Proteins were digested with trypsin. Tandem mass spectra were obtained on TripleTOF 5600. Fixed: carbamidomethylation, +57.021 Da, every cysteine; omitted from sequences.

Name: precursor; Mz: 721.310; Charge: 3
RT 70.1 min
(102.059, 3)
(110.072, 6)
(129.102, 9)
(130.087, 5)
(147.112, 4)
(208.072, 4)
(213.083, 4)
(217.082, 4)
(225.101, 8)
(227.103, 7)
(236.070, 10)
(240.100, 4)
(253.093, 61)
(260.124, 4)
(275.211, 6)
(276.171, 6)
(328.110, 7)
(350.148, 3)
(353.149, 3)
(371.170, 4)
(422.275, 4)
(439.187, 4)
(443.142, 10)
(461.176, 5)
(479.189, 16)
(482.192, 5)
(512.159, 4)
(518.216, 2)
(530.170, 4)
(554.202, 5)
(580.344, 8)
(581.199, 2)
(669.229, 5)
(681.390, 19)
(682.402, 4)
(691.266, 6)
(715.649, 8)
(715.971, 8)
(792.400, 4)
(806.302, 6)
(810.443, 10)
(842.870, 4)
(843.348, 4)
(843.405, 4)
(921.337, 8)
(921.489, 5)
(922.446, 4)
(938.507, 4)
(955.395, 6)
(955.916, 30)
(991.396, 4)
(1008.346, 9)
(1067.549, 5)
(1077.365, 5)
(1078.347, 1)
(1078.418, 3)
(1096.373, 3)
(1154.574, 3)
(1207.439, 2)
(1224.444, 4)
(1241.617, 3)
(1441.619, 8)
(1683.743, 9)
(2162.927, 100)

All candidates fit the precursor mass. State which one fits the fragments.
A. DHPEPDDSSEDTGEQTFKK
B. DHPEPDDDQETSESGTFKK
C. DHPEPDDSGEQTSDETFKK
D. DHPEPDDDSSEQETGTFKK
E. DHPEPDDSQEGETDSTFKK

The answer is DHPEPDDDSSEQETGTFKK, option D.

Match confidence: very high, 99%
Matched peaks:
  253.093 b2
  681.390 y6
  479.189 b4
  443.142 internal PDDD
  810.443 y7
  1008.346 b9
  129.102 y1-H2O
  1683.743 y15
  715.649 parent-NH3+++
  225.101 a2
  921.337 b8
  580.344 y5
  227.103 internal PE
  276.171 internal FK
  110.072 imm. H
  806.302 b7
  275.211 y2
  691.266 b6
  1067.549 y9
  921.489 y8-NH3
  130.087 y1-NH3
  461.176 b4-H2O
  1077.365 b10-H2O
  240.100 b4++
  147.112 y1
  439.187 internal PEPD
  217.082 internal SE
  422.275 y3
  1224.444 b11
  260.124 internal TGT
  938.507 y8
  1241.617 y11
  1154.574 y10
  350.148 b3